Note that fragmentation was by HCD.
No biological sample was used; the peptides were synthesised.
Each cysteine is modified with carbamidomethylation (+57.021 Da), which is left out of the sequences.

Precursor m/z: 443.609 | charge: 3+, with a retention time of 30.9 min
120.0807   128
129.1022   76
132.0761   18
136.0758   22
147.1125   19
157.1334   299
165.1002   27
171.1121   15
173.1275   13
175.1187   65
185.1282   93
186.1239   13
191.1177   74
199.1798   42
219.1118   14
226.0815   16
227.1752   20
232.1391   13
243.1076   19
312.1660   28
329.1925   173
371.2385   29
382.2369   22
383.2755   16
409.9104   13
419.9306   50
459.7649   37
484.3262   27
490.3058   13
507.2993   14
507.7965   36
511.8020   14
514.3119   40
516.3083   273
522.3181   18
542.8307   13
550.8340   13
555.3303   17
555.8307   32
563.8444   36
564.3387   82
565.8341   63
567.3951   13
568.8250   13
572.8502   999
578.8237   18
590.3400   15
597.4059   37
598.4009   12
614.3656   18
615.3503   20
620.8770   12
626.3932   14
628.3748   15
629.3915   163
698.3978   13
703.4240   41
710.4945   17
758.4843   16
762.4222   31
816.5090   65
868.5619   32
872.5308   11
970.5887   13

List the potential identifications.
ALLLRFTGKPGR
Certainty: near certain, 99%

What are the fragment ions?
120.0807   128 immonium F
129.1022   76 unassigned
132.0761   18 unassigned
136.0758   22 unassigned
147.1125   19 unassigned
157.1334   299 a2
165.1002   27 y3++
171.1121   15 unassigned
173.1275   13 unassigned
175.1187   65 y1
185.1282   93 b2
186.1239   13 int. GK
191.1177   74 unassigned
199.1798   42 int. LL-CO
219.1118   14 unassigned
226.0815   16 unassigned
227.1752   20 int. LL
232.1391   13 y2
243.1076   19 unassigned
312.1660   28 y3-NH3
329.1925   173 y3
371.2385   29 unassigned
382.2369   22 y10+++
383.2755   16 int. LLR
409.9104   13 unassigned
419.9306   50 y11+++
459.7649   37 y8++
484.3262   27 unassigned
490.3058   13 unassigned
507.2993   14 y9-H2O++
507.7965   36 y9-NH3++
511.8020   14 unassigned
514.3119   40 y5
516.3083   273 y9++
522.3181   18 unassigned
542.8307   13 unassigned
550.8340   13 unassigned
555.3303   17 unassigned
555.8307   32 unassigned
563.8444   36 y10-H2O++
564.3387   82 y10-NH3++
565.8341   63 unassigned
567.3951   13 b5
568.8250   13 unassigned
572.8502   999 y10++
578.8237   18 unassigned
590.3400   15 unassigned
597.4059   37 unassigned
598.4009   12 unassigned
614.3656   18 unassigned
615.3503   20 y6
620.8770   12 y11-NH3++
626.3932   14 unassigned
628.3748   15 unassigned
629.3915   163 y11++
698.3978   13 unassigned
703.4240   41 unassigned
710.4945   17 unassigned
758.4843   16 unassigned
762.4222   31 y7
816.5090   65 unassigned
868.5619   32 unassigned
872.5308   11 b8
970.5887   13 unassigned